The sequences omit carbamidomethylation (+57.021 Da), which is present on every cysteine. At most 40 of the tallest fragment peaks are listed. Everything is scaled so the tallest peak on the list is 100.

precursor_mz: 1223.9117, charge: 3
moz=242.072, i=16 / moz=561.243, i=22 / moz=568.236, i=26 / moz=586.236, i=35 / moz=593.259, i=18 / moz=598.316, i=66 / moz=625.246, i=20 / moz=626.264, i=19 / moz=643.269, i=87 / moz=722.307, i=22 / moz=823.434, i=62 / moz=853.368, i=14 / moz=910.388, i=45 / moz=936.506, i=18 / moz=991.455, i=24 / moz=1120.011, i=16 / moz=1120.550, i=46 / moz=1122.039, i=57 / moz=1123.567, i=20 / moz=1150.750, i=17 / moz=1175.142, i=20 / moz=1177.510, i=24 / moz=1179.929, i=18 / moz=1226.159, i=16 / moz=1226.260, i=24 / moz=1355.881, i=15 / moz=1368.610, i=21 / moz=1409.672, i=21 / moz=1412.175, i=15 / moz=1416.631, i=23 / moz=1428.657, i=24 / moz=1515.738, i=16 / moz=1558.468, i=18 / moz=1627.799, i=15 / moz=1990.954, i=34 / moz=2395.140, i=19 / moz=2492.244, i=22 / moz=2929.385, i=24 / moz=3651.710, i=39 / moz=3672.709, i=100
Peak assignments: 568.236 [b7-H2O]; 586.236 [b7]; 598.316 [y5]; 625.246 [b8-H2O]; 643.269 [b8]; 722.307 [b9-H2O]; 823.434 [y7]; 853.368 [b10]; 910.388 [b11]; 936.506 [y8]; 1177.510 [b14]; 1428.657 [b17]; 1990.954 [y18]
Match: TGDSGPAGPP[Oxidation]GPP[Oxidation]GPPGPPGPPSGGYDFSFLPQPPQEK (outside chance, 35%)

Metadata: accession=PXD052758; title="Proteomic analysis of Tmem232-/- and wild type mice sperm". The sample material stems from Mus musculus. Conditions of this sample: material: sperm from caudal epididymis; time: 8 weeks old; multiplexed genotypes: Tmem232 knockout and wild type. The sample was digested using trypsin. MS instrument: timsTOF Pro. The software merged each recognised isotope cluster into one peak at charge 1.